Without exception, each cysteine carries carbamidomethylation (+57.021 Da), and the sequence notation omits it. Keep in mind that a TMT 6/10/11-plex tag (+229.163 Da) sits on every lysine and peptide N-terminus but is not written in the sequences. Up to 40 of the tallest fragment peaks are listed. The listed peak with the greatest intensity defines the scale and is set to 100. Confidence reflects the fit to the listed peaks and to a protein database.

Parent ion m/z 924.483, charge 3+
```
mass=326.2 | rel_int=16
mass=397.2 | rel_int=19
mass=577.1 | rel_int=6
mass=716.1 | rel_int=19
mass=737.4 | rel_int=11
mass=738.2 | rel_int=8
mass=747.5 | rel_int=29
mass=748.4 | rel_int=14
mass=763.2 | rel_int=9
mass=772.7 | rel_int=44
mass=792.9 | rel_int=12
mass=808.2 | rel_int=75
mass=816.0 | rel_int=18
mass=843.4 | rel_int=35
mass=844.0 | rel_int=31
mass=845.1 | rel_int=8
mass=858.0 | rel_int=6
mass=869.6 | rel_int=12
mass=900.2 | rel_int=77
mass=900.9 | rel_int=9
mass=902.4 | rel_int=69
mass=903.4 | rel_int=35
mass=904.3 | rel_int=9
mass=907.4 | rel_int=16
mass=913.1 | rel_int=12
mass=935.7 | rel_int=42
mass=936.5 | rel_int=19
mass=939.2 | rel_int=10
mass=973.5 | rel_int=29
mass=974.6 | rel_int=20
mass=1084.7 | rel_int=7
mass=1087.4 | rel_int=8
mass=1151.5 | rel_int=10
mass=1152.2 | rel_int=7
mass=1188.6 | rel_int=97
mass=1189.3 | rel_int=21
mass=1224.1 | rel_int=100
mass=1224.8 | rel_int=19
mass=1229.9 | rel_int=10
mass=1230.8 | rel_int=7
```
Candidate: FAEAVPEGSLAELAALAPSHLAACF, 0.90
PTMs: only the fixed ones
Elemental formula: C123[13C]4H196N29[15N]O37S
Residues the ladder does not order: F1-E3, A4-V5, P6-E12, L16-A17, P18-A22, C24-F25
Peak labels: 326.2 y2 | 397.2 y3 | 577.1 b3 | 716.1 b12++ | 747.5 b5 | 748.4 b5 M+1 | 772.7 b13++ | 808.2 b14++ | 843.4 b15++ | 900.2 y18++ or b16++ | 902.4 y8 | 903.4 y8 M+1 | 935.7 b17++ | 973.5 y9 or b7 | 1188.6 b22++ | 1189.3 y24-H2O++ | 1224.1 b23++

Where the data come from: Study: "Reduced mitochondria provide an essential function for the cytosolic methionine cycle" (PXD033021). Origin (species): Paratrimastix pyriformis. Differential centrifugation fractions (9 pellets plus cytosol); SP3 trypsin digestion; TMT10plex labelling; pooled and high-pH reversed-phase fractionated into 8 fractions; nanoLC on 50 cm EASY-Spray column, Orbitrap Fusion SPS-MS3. Recorded for this sample: material: cells; tmt channels: differential centrifugation subcellular fractions (LOPIT). Enzymatic digestion was performed using trypsin. Setup: Orbitrap Fusion, CID. Expect fragment mass errors of up to 0.5 m/z.